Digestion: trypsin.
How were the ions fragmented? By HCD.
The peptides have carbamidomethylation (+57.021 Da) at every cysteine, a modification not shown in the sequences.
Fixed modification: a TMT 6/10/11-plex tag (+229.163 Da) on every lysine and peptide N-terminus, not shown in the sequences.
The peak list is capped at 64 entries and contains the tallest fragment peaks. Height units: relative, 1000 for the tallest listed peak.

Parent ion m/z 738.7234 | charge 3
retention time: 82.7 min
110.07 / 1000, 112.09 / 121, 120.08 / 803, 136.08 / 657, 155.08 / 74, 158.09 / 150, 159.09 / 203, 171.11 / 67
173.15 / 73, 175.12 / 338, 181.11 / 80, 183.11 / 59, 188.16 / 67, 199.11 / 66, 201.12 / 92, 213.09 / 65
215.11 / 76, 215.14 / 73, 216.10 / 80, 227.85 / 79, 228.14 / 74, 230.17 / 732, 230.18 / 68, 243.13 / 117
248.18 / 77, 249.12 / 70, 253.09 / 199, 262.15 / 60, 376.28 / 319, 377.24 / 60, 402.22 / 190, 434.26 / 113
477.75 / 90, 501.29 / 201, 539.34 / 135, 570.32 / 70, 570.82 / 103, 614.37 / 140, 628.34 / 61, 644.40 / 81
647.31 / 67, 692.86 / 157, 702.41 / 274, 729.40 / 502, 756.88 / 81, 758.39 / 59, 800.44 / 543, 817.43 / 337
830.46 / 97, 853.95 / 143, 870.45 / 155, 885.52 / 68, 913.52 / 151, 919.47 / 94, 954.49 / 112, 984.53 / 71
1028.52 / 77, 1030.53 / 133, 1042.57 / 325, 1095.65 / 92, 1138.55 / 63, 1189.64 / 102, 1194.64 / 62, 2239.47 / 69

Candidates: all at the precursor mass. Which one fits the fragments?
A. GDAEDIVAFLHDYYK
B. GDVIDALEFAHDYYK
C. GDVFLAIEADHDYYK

The answer is B. Matches (b and y ions) = 8 for A, 15 for B and 9 for C.

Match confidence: confident, 99%
Labelled peaks: 110.07 is imm H | 120.08 is imm F | 136.08 is imm Y | 215.14 is internal LE-CO | 230.17 is intact tag | 243.13 is internal LE | 253.09 is internal HD | 376.28 is y1 | 402.22 is b2 | 477.75 is y5 2+ | 501.29 is b3 | 539.34 is y2 | 614.37 is b4 | 702.41 is y3 | 729.40 is b5 | 756.88 is b12 2+ | 800.44 is b6 | 817.43 is y4 | 885.52 is a7 | 913.52 is b7 | 954.49 is y5 | 1042.57 is b8 | 1189.64 is b9